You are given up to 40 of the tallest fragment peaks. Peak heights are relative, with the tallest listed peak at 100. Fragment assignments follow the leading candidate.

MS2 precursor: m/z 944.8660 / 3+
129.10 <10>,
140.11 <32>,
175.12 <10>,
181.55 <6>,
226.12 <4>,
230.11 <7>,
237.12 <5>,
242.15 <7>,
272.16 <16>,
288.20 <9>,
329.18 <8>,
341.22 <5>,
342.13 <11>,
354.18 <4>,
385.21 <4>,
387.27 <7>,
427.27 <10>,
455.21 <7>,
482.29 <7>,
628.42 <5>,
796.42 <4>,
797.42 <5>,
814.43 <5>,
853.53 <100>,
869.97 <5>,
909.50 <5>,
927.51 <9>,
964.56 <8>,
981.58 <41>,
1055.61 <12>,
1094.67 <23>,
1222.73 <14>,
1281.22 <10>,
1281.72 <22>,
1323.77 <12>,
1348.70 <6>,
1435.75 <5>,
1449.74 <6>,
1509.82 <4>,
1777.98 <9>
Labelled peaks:
| m/z | ion |
|---|---|
| 175.12 | y1 |
| 288.20 | y2 |
| 387.27 | y3 |
| 628.42 | y5 |
| 853.53 | y7 |
| 427.27 | y7++ |
| 981.58 | y8 |
| 1094.67 | y9 |
| 1222.73 | y10 |
| 1323.77 | y11 |
| 1777.98 | y15 |
| 1281.22 | y22++ |
| 272.16 | b2 |
| 329.18 | b3 |
| 814.43 | b7 |
| 927.51 | b8 |
| 1055.61 | b9 |
| 1509.82 | b13 |
| 869.97 | b15++ |
| 964.56 | y8-NH3 |
| 796.42 | b7-H2O |
| 909.50 | b8-H2O |
| 226.12 | internal-QP |
| 230.11 | internal-TQ |
| 242.15 | internal-K(prop)G |
| 341.22 | internal-QLV |
| 342.13 | internal-PED |
| 354.18 | internal-QPQ |
| 385.21 | internal-AEK(prop) |
| 455.21 | internal-PEDI |
| 1281.72 | y22++ iso1 |
Ranking:
- SK(prop)GTAEK(prop)LKPEDITQIQPQQLVLR	0.90
Molecular formula: C125H214N34O40
Calculated monoisotopic mass: 2831.5757 Da
Precursor mass error: +0.2 ppm
Share of listed intensity explained: 83%
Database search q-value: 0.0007
Protein match: Integrin beta-1 (ITGB1, P05556)
Measured neutral mass: 2831.576 Da
Stretches of unproven order: S1-K2, T4-K7, P10-I13, P18-Q19, Q20-L21

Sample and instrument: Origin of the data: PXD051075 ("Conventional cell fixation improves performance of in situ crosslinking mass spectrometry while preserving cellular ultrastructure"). The study covers Escherichia coli and Homo sapiens. Sample details: strain: A549; material: cells; treatment: no fixation; dose: 1 mM labeling reagent; time: 30 min labeling; medium: Ham's F-12K with 10% FBS. Proteins were subjected to digestion with trypsin. The instrument was Orbitrap Eclipse, and the fragmentation method was HCD.